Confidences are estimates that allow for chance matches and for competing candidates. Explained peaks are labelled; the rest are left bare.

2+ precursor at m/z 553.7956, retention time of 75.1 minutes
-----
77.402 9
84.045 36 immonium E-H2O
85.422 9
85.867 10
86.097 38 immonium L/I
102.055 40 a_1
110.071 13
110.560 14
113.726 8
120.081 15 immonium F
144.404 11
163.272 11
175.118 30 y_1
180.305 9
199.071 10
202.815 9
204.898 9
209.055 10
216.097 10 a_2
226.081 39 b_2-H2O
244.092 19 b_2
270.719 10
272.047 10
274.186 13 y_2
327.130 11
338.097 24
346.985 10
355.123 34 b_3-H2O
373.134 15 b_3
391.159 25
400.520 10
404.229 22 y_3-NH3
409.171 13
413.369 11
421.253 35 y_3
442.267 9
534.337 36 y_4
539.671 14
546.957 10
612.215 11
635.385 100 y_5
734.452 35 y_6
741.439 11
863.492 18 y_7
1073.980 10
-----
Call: ENEVTIFVR
Certainty: 99%
Modified residues: none; Calculated monoisotopic mass: 1105.5768 Da; Explained intensity: 62%; Protein match: ATP-citrate synthase (ACLY, A0A671Y249); Location: 371-379; Protein's organism: Sparus aurata

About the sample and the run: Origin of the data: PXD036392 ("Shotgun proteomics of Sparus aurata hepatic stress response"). Taxon: Sparus aurata. Experimental condition: material: liver; trial: overcrowding; time: 54 days. Enzyme used for proteolysis: trypsin. Spectra were acquired on Q Exactive.